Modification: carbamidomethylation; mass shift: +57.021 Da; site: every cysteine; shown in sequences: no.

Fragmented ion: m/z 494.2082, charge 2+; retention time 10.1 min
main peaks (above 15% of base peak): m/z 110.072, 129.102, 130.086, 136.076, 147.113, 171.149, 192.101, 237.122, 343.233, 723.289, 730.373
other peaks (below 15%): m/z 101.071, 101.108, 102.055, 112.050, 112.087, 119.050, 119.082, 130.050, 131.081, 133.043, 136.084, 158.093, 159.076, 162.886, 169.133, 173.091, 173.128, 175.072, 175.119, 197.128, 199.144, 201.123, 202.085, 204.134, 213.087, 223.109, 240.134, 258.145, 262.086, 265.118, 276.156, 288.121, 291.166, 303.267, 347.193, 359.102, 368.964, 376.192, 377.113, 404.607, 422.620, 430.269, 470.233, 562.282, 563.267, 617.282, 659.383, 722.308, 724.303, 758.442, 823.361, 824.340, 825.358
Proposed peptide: YTCSEAQ[+0.9840]K (very strong)
Modifications: deamidation on Q7
Monoisotopic mass: 986.4015 Da
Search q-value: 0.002
Source protein: Tyrosyl-DNA phosphodiesterase 1 (TDP1, Q9NUW8)
Species: Homo sapiens
Order not fixed by the main ion series: S4-E5
Ion assignments:
- 136.076: imm. Y
- 129.102: y1-H2O
- 237.122: a2
- 147.113: y1
- 130.086: y1-NH3
- 723.289: y6
- 258.145: y2-H2O
- 563.267: y5
- 102.055: imm. E
- 133.043: imm. C(cam)
- 377.113: internal CSE
- 265.118: b2
- 824.340: y7
- 347.193: y3
- 359.102: internal CSE-H2O
- 101.108: imm. K
- 276.156: y2

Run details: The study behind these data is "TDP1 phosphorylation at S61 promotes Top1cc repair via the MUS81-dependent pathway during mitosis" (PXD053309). The sample comes from Homo sapiens. The proteins had been digested by trypsin. Measured on Q Exactive (HCD).